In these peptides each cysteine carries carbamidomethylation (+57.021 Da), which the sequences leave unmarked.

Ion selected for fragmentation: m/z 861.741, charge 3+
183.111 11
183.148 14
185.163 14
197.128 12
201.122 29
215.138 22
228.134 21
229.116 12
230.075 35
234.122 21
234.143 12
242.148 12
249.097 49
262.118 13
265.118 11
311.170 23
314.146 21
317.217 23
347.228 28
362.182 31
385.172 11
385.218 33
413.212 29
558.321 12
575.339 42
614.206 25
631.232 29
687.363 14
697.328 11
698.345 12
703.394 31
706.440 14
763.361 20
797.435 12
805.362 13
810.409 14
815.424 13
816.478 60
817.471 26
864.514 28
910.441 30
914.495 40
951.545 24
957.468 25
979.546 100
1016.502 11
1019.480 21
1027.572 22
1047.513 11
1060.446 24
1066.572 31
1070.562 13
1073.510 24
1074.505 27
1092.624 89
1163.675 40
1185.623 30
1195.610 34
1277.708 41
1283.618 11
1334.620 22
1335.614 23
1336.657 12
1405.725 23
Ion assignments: y(3) at 317.217 | y(8) at 864.514 | y(9) at 951.545 | y(10) at 1066.572 | y(11) at 1195.610 | b(10)-H2O at 1060.446
Candidate peptides:
1. SFM[+15.9949]HVNTSASFYEDSGITYLGIK [uncertain]

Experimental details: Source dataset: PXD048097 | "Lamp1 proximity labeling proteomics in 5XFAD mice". The sample was sourced from Mus musculus. Experimental condition: treatment: proximity labeling with Lamp1 bait. Protein cleavage by trypsin. The measurements used Q Exactive as the mass spectrometer and HCD for fragmentation.